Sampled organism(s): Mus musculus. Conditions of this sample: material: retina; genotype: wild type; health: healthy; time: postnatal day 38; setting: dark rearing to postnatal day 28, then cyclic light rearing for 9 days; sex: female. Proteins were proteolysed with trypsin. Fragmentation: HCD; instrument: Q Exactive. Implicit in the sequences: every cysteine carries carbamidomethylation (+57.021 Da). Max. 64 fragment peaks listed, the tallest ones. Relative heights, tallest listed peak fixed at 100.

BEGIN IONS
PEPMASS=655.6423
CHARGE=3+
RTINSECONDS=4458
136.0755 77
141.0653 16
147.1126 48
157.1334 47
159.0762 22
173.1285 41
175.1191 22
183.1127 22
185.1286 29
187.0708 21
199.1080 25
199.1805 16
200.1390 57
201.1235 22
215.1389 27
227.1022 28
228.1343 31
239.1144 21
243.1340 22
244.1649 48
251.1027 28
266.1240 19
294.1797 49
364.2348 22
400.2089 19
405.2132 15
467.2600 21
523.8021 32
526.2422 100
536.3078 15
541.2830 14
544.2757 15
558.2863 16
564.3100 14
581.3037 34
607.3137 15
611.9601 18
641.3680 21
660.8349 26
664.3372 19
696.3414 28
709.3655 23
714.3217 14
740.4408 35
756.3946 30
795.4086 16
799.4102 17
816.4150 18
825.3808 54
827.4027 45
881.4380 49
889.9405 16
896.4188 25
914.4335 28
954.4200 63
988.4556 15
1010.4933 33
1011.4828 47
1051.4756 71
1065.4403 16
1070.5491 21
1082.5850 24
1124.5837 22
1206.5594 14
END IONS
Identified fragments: 147.1126 = y1+, 294.1797 = y2+, 536.3078 = y4+, 696.3414 = y5+, 825.3808 = y6+, 954.4200 = y7+, 1051.4756 = y8+, 526.2422 = y8++, 364.2348 = b3+, 607.3137 = b5+, 664.3372 = b6+, 827.4027 = b7+, 914.4335 = b8+, 1011.4828 = b9+, 405.2132 = y3-H2O+, 896.4188 = b8-H2O+, 199.1805 = a2+, 799.4102 = a7+, 136.0755 = imm(Y)
Leading candidate: IIHQDGYSPEECLEFK [0.99]
Mods: only the fixed ones | Theoretical neutral mass: 1963.8986 Da | Precursor error: +3.3 ppm | Matched intensity: 40% | Bonds covered: 11 of 15 | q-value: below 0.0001 | From protein: Guanine nucleotide-binding protein G(t) subunit alpha-2 (Gnat2, P50149) | Taxon: Mus musculus | Measured neutral mass: 1963.905 Da